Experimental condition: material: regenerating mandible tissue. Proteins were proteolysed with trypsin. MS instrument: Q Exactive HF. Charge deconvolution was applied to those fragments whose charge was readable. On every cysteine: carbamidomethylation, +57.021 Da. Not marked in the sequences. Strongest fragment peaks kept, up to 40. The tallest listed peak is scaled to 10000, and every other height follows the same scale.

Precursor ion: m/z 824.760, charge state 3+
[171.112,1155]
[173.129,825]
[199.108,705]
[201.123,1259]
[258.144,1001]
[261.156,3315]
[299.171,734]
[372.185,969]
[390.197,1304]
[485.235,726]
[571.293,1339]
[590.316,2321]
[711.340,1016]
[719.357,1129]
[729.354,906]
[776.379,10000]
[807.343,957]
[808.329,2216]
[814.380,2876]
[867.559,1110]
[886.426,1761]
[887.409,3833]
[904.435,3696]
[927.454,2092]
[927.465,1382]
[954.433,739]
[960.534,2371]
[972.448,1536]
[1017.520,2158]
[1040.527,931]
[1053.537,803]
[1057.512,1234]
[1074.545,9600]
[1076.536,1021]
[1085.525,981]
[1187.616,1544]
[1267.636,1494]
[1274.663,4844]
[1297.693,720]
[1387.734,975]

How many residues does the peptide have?
The peptide is 24 residues long.

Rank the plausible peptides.
GTPTGAMIENLLSLGLQGESLENK
Match confidence: 0.99
Next best: n/a

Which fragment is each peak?
m/z 171.11: internal LG
m/z 173.13: internal LS-CO
m/z 199.11: internal TP
m/z 201.12: internal LS
m/z 258.14: internal SLG
m/z 261.16: y2
m/z 299.17: internal GLQ
m/z 372.19: y3-H2O
m/z 390.20: y3
m/z 485.24: b6
m/z 571.29: internal PTGAMI
m/z 590.32: y5
m/z 711.34: b8-H2O
m/z 719.36: y6
m/z 729.35: b8
m/z 776.38: y7
m/z 886.43: y8-H2O
m/z 887.41: y8-NH3
m/z 904.44: y8
m/z 954.43: b10-H2O
m/z 972.45: b10
m/z 1017.52: y9
m/z 1057.51: y10-NH3
m/z 1074.55: y10
m/z 1085.53: b11
m/z 1187.62: y11
m/z 1267.64: b13-H2O
m/z 1274.66: y12
m/z 1387.73: y13

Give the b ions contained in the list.
b6, b8, b10 and b11.

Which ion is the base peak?
m/z 776.379 is due to y7, that is, the last 7 residues (GESLENK), charge 1+.